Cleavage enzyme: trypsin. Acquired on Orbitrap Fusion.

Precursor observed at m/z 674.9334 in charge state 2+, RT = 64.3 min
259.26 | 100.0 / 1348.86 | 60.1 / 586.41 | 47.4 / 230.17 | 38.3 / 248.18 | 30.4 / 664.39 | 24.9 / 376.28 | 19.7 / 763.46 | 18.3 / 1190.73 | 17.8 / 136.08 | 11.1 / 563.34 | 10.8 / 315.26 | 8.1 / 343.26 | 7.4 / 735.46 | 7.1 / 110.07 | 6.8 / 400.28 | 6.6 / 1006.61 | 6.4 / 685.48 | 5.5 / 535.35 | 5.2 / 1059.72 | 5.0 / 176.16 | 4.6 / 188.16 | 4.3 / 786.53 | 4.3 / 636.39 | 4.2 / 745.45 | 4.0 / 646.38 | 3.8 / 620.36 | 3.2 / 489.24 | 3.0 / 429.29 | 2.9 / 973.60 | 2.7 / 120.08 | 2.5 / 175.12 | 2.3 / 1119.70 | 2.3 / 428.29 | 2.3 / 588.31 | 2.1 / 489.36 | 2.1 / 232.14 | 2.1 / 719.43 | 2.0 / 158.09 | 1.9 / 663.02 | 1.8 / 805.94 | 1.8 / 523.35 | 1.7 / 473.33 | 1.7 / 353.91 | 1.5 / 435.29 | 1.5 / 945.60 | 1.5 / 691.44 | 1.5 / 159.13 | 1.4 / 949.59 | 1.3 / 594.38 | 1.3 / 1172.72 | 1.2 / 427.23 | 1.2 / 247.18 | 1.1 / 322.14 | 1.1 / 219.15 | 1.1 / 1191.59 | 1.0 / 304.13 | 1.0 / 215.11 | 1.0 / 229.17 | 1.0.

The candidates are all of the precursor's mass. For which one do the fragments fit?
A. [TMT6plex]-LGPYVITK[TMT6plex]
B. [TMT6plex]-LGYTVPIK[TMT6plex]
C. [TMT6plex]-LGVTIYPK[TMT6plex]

Answer: B
Matched ions (b and y): 6 for A, 13 for B and 8 for C.

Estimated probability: 99%
Identified fragments:
- 136.08: imm(Y)
- 230.17: whole tag
- 304.13: int. GYT-H2O
- 315.26: a1+
- 322.14: int. GYT
- 343.26: b1+
- 376.28: y1+
- 400.28: b2+
- 489.36: y2+
- 535.35: a3+
- 563.34: b3+
- 586.41: y3+
- 636.39: a4+
- 646.38: b4-H2O+
- 664.39: b4+
- 685.48: y4+
- 735.46: a5+
- 745.45: b5-H2O+
- 763.46: b5+
- 786.53: y5+
- 945.60: a7+
- 949.59: y6+
- 973.60: b7+
- 1006.61: y7+
- 1348.86: precursor+